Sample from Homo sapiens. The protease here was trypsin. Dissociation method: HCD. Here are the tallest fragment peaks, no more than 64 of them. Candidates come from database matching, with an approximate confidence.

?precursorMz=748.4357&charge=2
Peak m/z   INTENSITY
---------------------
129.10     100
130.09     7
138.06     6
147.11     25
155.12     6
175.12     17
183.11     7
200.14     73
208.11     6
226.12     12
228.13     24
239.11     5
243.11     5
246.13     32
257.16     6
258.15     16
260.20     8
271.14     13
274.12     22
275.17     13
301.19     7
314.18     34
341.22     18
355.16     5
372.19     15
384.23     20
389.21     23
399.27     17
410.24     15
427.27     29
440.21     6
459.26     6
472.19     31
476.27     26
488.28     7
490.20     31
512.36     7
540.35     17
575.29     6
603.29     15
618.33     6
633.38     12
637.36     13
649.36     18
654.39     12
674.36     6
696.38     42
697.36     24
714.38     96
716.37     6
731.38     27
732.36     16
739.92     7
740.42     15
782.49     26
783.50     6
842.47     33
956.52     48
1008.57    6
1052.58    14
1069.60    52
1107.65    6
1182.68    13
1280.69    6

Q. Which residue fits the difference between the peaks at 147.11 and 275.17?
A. Peak-to-peak difference 128.06; matches glutamine (Q), residue mass 128.06.

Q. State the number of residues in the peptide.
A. Its length is 13 residues.

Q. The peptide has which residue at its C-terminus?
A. Lysine (K).

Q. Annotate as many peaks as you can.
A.
m/z 147.11: y1
m/z 275.17: y2
m/z 389.21: y3
m/z 488.28: y4
m/z 714.38: y6
m/z 842.47: y7
m/z 956.52: y8
m/z 1069.60: y9
m/z 1182.68: y10
m/z 200.14: b2
m/z 314.18: b3
m/z 427.27: b4
m/z 540.35: b5
m/z 654.39: b6
m/z 782.49: b7
m/z 1107.65: b10
m/z 129.10: y1-H2O
m/z 130.09: y1-NH3
m/z 257.16: y2-H2O
m/z 258.15: y2-NH3
m/z 372.19: y3-NH3
m/z 696.38: y6-H2O
m/z 697.36: y6-NH3
m/z 1052.58: y9-NH3
m/z 183.11: b2-NH3
m/z 410.24: b4-NH3
m/z 637.36: b6-NH3
m/z 399.27: a4
m/z 512.36: a5
m/z 739.92: parent-NH3++
m/z 228.13: int(NI)
m/z 243.11: int(NQ)
m/z 341.22: int(NIL)
m/z 440.21: int(PEVN)

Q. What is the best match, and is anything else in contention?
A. AKNILNKPEVNQK
Assignment confidence: 99%

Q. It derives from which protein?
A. Kinesin-like protein KIF11 (KIF11, P52732), residues 356 to 368.